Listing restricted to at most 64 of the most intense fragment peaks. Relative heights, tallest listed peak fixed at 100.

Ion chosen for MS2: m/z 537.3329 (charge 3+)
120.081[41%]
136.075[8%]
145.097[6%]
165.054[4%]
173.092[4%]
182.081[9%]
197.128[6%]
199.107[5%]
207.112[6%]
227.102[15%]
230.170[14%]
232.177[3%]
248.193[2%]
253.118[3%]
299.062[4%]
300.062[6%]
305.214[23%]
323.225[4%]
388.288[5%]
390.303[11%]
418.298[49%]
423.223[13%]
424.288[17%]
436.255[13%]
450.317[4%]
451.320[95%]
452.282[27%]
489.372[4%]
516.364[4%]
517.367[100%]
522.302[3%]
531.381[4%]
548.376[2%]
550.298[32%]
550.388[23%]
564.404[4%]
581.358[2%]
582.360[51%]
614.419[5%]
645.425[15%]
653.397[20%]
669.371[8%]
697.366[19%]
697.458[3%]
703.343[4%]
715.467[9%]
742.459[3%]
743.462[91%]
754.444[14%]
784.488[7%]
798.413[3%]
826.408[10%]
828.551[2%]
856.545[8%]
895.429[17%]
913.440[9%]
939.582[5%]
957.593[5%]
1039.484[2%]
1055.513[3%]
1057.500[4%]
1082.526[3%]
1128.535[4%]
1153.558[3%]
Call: (tmtpro)-IVPEITAMK(tmtpro), 0.99
Calculated mass: 1608.9770 Da | Share of listed intensity explained: 59% | Cleavages seen: 8 of 8 | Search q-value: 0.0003 | Taxon: Mus musculus | Measured neutral mass: 1608.977 Da | Order not fixed by the main ion series: none
Labelled peaks:
* 517.367 = b2+
* 451.320 = y1+
* 743.462 = b4+
* 582.360 = y2+
* 418.298 = b1+
* 305.214 = tag ion
* 653.397 = y3+
* 227.102 = int. PE
* 754.444 = y4+
* 390.303 = a1+
* 715.467 = a4+
* 856.545 = b5+
* 145.097 = int. TA-CO
* 197.128 = int. VP
* 939.582 = b6-H2O+
* 957.593 = b6+
* 199.107 = int. PE-CO
* 614.419 = b3+
* 173.092 = int. TA
* 489.372 = a2+
* 828.551 = a5+

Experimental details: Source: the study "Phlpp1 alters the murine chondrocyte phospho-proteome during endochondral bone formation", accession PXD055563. The sample was sourced from Mus musculus. Conditions of this sample: material: chondrocytes; extract: total protein (unenriched); fraction: 03. Cleaved with trypsin. The instrument was Orbitrap Fusion Lumos.